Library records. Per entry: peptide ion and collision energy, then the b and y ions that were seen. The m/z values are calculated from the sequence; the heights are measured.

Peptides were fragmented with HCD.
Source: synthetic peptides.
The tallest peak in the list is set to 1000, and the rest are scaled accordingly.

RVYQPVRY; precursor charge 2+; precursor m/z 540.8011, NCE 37
182.081 ... 1000 = y1
274.153 ... 180 = b4(2+)
338.182 ... 100 = y2
419.240 ... 110 = b3
450.264 ... 100 = b7(2+)
534.303 ... 230 = y4
547.299 ... 510 = b4
662.362 ... 140 = y5
743.420 ... 190 = b6
825.425 ... 180 = y6
924.494 ... 110 = y7

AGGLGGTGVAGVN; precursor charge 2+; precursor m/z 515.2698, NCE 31
129.066 ... 20 = b2
133.061 ... 1000 = y1
186.087 ... 20 = b3
232.129 ... 70 = y2
289.151 ... 20 = y3
299.171 ... 40 = b4
356.193 ... 10 = b5
360.188 ... 60 = y4
413.214 ... 20 = b6
571.283 ... 30 = b8
617.325 ... 30 = y7
670.352 ... 50 = b9
741.389 ... 40 = b10
798.410 ... 140 = b11
897.479 ... 50 = b12

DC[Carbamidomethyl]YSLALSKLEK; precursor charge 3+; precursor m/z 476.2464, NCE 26
147.113 ... 50 = y1
276.065 ... 280 = b2
276.155 ... 20 = y2
302.687 ... 20 = y5(2+)
359.229 ... 40 = y6(2+)
389.239 ... 20 = y3
394.747 ... 80 = y7(2+)
439.128 ... 20 = b3
451.289 ... 120 = y8(2+)
494.806 ... 460 = y9(2+)
517.334 ... 20 = y4
526.160 ... 10 = b4
576.337 ... 1000 = y10(2+)
604.366 ... 130 = y5
656.352 ... 60 = y11(2+)
710.281 ... 20 = b6
717.451 ... 110 = y6
788.488 ... 140 = y7
901.572 ... 50 = y8
988.604 ... 30 = y9

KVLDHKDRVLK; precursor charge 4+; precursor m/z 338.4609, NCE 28
147.113 ... 130 = y1
241.150 ... 70 = b6(3+)
258.187 ... 80 = y4(2+)
260.197 ... 50 = y2
299.187 ... 1000 = y7(3+)
315.700 ... 90 = y5(2+)
361.221 ... 150 = b6(2+)
375.224 ... 380 = y9(3+)
379.748 ... 200 = y6(2+)
402.244 ... 70 = b10(3+)
408.247 ... 130 = y10(3+)
418.735 ... 80 = b7(2+)
448.277 ... 470 = y7(2+)
456.282 ... 80 = b4
496.785 ... 90 = b8(2+)
505.791 ... 290 = y8(2+)
515.366 ... 70 = y4
562.333 ... 380 = y9(2+)
630.393 ... 240 = y5
758.488 ... 190 = y6

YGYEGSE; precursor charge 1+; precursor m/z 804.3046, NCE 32
148.060 ... 340 = y1
221.092 ... 1000 = b2
235.092 ... 460 = y2
292.114 ... 200 = y3
384.155 ... 970 = b3
421.157 ... 330 = y4
513.198 ... 330 = b4
584.220 ... 170 = y5
657.251 ... 90 = b6

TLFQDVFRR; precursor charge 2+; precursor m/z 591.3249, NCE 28
175.119 ... 1000 = y1
215.139 ... 550 = b2
289.182 ... 370 = y4(2+)
362.207 ... 210 = b3
410.725 ... 110 = y6(2+)
478.288 ... 80 = y3
484.259 ... 730 = y7(2+)
490.266 ... 70 = b4
540.801 ... 170 = y8(2+)
577.357 ... 820 = y4
605.293 ... 330 = b5
692.384 ... 120 = y5
820.442 ... 160 = y6
967.511 ... 130 = y7
1007.531 ... 600 = b8

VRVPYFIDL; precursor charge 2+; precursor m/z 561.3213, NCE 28
132.102 ... 190 = y1
247.129 ... 610 = y2
256.177 ... 40 = b2
355.245 ... 80 = b3
360.213 ... 40 = y3
381.719 ... 90 = b6(2+)
438.261 ... 50 = b7(2+)
495.774 ... 30 = b8(2+)
507.281 ... 10 = y4
615.361 ... 400 = b5
762.430 ... 1000 = b6
767.397 ... 10 = y6
875.514 ... 620 = b7
990.541 ... 360 = b8

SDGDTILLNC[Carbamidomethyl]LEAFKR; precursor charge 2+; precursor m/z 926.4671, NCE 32
175.119 ... 290 = y1
203.066 ... 120 = b2
260.088 ... 70 = b3
303.214 ... 120 = y2
375.115 ... 310 = b4
450.282 ... 110 = y3
476.162 ... 420 = b5
519.263 ... 40 = y8(2+)
521.319 ... 250 = y4
575.805 ... 50 = y9(2+)
589.246 ... 310 = b6
632.348 ... 130 = y10(2+)
650.362 ... 160 = y5
688.890 ... 60 = y11(2+)
702.330 ... 170 = b7
739.413 ... 100 = y12(2+)
763.446 ... 130 = y6
796.927 ... 20 = y13(2+)
815.415 ... 40 = b8
825.438 ... 100 = y14(2+)
882.951 ... 10 = y15(2+)
923.477 ... 300 = y7
929.457 ... 10 = b9
1037.520 ... 1000 = y8
1150.604 ... 960 = y9
1263.688 ... 940 = y10
1376.772 ... 170 = y11
1477.820 ... 40 = y12

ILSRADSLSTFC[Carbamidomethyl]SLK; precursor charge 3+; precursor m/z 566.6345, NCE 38
147.113 ... 450 = y1
227.175 ... 130 = b2
260.197 ... 190 = y2
327.668 ... 40 = y5(2+)
347.229 ... 360 = y3
372.206 ... 30 = b7(2+)
378.191 ... 30 = y6(2+)
470.309 ... 40 = b4
507.260 ... 480 = y4
654.328 ... 510 = y5
656.373 ... 600 = b6
736.364 ... 290 = y13(2+)
743.405 ... 1000 = b7
755.376 ... 290 = y6
776.395 ... 20 = b14(2+)
792.906 ... 250 = y14(2+)
842.408 ... 550 = y7
856.489 ... 160 = b8
943.521 ... 50 = b9
955.492 ... 30 = y8
1042.524 ... 50 = y9
1228.588 ... 30 = y11

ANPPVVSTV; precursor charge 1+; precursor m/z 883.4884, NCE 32
186.087 ... 80 = b2
283.140 ... 20 = b3
380.193 ... 30 = b4
479.261 ... 20 = b5
578.330 ... 90 = b6
601.356 ... 50 = y6
665.362 ... 20 = b7
698.408 ... 1000 = y7
766.409 ... 10 = b8

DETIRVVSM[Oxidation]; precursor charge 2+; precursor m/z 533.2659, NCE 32
166.053 ... 660 = y1
245.077 ... 500 = b2
253.085 ... 1000 = y2
308.158 ... 20 = b5(2+)
346.124 ... 130 = b3
352.154 ... 50 = y3
357.693 ... 20 = b6(2+)
411.231 ... 20 = y7(2+)
451.222 ... 20 = y4
607.323 ... 380 = y5
615.310 ... 240 = b5
714.378 ... 260 = b6
720.407 ... 380 = y6
813.446 ... 790 = b7
821.455 ... 940 = y7
900.479 ... 280 = b8